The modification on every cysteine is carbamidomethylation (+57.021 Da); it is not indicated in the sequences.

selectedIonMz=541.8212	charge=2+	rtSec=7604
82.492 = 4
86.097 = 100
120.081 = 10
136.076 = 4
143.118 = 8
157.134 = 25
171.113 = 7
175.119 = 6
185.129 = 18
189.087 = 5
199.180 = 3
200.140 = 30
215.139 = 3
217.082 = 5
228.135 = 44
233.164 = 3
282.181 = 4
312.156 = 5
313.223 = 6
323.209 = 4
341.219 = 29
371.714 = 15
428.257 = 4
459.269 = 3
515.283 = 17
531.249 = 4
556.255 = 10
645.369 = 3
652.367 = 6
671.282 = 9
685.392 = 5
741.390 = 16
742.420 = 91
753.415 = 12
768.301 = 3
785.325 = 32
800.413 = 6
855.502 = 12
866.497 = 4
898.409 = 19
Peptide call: NLLPSVGVQR
Probability correct: 99%
Modifications: none
Intensity explained: 59%
Bond coverage: 5 of 9
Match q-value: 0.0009
Observed mass: 1081.628 Da
Order not shown by the fragments: N1-L2, S5-V6, G7-Q9
Annotation:
86.097: L/I immonium
175.119: y1
200.140: a2
228.135: b2
313.223: a3
323.209: b3-H2O
341.219: b3
371.714: y7++
428.257: y8++
459.269: y4
645.369: y6
742.420: y7
855.502: y8
Looks chimeric with: ALINDYMSR, charge 2, m/z 541.77; its peaks: b2 185.129, y4 556.255, y5 671.282, y6 785.325, y7 898.409

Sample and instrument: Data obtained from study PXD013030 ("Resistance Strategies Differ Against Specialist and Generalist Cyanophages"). Sample conditions: organism: Synechococcus; treatment: cyanophage infection. The protein sample was treated with trypsin for digestion. The peptide ions were fragmented by HCD; the mass spectrometer was Q Exactive.